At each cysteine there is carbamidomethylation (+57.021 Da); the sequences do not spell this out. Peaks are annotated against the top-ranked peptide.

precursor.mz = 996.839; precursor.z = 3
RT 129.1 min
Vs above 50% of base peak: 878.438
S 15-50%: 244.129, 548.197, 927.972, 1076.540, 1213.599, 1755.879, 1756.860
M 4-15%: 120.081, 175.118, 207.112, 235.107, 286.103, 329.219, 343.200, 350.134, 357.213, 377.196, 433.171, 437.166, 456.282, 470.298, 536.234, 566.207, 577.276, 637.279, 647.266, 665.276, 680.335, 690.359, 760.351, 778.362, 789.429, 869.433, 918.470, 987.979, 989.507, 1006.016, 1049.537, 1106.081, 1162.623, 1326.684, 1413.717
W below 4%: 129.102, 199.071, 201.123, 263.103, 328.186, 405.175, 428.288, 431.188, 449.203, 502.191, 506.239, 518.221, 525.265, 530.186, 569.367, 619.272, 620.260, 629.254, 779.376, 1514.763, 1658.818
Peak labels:
| m/z | ion |
|---|---|
| 120.081 | F immonium |
| 175.118 | y1 |
| 199.071 | b2-18 |
| 201.123 | LS internal |
| 207.112 | SF-28 internal |
| 235.107 | SF internal |
| 244.129 | SGV internal |
| 263.103 | FD internal |
| 286.103 | b3-18 |
| 328.186 | DVI internal |
| 343.200 | SGVV internal |
| 350.134 | SFD internal |
| 357.213 | LSGV internal |
| 377.196 | y3 |
| 433.171 | b4-18 |
| 437.166 | SSFD internal |
| 449.203 | SFDV internal |
| 506.239 | y4 |
| 548.197 | b5-18 |
| 566.207 | b5 |
| 577.276 | y5 |
| 637.279 | a6 |
| 647.266 | b6-18 |
| 665.276 | b6 |
| 690.359 | y6 |
| 760.351 | b7-18 |
| 778.362 | b7 |
| 789.429 | y7 |
| 869.433 | y17-18(2+) |
| 878.438 | y17(2+) |
| 918.470 | y8 |
| 927.972 | y18(2+) |
| 989.507 | y9 |
| 1006.016 | y20(2+) |
| 1049.537 | y21(2+) |
| 1076.540 | y10 |
| 1106.081 | y22(2+) |
| 1162.623 | y23(2+) |
| 1213.599 | y11 |
| 1326.684 | y12 |
| 1413.717 | y13 |
| 1514.763 | y14 |
| 1658.818 | y16 |
| 1755.879 | y17 |
Putative peptide: ESSFDVILSGVVPGSTSLHSAEVLAEMAR
Assignment confidence: firm, 99%
Molecular formula: C129H210N34O45S; Intensity explained: 83%; Bonds covered: 21 of 28; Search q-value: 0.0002; Organism: Mus musculus; Neutral mass: 2987.495 Da; Order taken from the database: E1-D5, G10-V11, G14-S15, M27-A28

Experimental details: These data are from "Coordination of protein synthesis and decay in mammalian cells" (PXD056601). The sample was obtained from Mus musculus. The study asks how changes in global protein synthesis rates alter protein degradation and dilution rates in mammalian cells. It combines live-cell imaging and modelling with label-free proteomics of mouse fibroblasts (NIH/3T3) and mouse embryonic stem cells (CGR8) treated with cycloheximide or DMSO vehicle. The digest was prepared with trypsin. Data were collected with HCD fragmentation on Orbitrap Exploris 480.